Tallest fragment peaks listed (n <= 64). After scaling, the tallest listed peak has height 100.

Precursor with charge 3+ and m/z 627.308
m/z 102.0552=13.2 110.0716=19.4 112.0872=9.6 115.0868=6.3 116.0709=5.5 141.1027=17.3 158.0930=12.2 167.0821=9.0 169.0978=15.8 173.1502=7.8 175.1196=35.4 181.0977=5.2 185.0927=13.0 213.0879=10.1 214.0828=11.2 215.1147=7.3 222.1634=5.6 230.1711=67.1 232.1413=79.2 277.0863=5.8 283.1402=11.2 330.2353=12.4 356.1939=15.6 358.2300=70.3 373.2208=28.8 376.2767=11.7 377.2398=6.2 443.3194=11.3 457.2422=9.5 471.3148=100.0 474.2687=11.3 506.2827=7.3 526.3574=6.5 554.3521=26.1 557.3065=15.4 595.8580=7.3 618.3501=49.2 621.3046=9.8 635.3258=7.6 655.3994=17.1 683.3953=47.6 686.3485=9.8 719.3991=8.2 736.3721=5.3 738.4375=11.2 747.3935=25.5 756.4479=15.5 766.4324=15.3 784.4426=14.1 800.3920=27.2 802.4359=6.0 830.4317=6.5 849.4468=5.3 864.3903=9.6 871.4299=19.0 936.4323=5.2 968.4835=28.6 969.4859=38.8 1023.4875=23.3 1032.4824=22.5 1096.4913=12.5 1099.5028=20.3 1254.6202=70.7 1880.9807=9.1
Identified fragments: y1 +R 175.1196, y3 +PT 373.2208, y4 +T 474.2687, y5 +M[+15.9949] 621.3046, y7 +NE 864.3903, y9 +PA 1032.4824, b1 +[+229.1629]-Q 358.2300, b2 +L 471.3148, b3 +M[+15.9949] 618.3501, b4 +E 747.3935, y1-17 158.0930, y3-17 356.1939, y4-17 457.2422, y5-64 557.3065, y6-64 686.3485, y7-64 800.3920, y8-64 871.4299, y9-64 968.4835, b3-64 554.3521, b4-64 683.3953, b5-64 784.4426, b5-18 830.4317, a1 330.2353, a2 443.3194, a4 719.3991, PAN internal 283.1402, immonium E 102.0552, immonium R-17 112.0872, tag ion 230.1711
Peptide matches:
- [+229.1629]-QLM[+15.9949]ETPANEM[+15.9949]TPTR | near certain, 99%
Modified residues: a TMT 6/10/11-plex tag on the N-terminus, oxidation on M3 and oxidation on M10 | Bond coverage: 10 of 13 | Protein: Cytosol aminopeptidase (LAP3, P28838) | Taxon: Homo sapiens

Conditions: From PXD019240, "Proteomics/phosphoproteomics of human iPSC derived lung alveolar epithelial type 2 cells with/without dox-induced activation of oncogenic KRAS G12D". The origin of the sample is Homo sapiens. Sample conditions: strain: iPSC line with NKX2-1 GFP and SFTPC tdTomato reporters; material: iPSC-derived alveolar epithelial type 2 cells; genotype: doxycycline-inducible KRAS G12D in AAVS1; extract: whole proteome; tmt mix: doxycycline vs vehicle. Proteins were cut into peptides with trypsin. The instrument in this experiment was Q Exactive HF-X. Multiply charged fragments may be listed at their singly charged m/z, since the data were charge-deconvoluted.